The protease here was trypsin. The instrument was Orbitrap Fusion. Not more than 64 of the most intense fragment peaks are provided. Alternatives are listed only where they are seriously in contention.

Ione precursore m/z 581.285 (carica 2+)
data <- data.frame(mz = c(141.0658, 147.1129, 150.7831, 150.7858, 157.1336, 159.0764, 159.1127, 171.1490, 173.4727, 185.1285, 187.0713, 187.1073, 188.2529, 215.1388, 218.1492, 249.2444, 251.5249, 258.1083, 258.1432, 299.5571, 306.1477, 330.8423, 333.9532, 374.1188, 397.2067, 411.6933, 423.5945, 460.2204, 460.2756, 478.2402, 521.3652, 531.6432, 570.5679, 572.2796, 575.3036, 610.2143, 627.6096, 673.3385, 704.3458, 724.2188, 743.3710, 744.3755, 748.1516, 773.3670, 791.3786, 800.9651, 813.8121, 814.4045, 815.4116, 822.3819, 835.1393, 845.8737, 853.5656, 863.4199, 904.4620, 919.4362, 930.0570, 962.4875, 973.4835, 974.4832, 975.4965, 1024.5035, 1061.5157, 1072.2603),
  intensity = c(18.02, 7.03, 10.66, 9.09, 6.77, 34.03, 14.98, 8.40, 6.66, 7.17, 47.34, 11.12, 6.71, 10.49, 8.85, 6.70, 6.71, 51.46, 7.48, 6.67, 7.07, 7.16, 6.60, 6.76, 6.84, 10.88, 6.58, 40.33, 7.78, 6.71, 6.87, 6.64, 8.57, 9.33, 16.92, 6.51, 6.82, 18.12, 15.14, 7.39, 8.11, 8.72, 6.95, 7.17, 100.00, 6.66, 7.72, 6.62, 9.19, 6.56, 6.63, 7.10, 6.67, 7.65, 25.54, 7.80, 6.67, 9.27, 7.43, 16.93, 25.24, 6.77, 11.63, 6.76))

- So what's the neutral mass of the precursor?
  1160.555 Da, i.e. (m/z − 1.00728) × 2.

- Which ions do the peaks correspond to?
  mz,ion
147.1129,y1
218.1492,y2
460.2756,y4
575.3036,y5
704.3458,y6
791.3786,y7
904.4620,y8
975.4965,y9
187.0713,b2
258.1083,b3
773.3670,y7-H2O
159.0764,a2
572.2796,prec-H2O 2+
157.1336,internal AL-CO
185.1285,internal AL
374.1188,internal EDE

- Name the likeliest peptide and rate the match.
  GEALSEDELAK (almost certain)

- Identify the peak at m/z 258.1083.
  The peak at m/z 258.1083 is b3: the first 3 residues (GEA), charge 1+.

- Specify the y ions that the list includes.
  y1, y2, y4, y5, y6, y7, y8 and y9.

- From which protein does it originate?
  Dynein regulatory complex protein 8 (DRC8, A8J3A0), residues 128 to 138.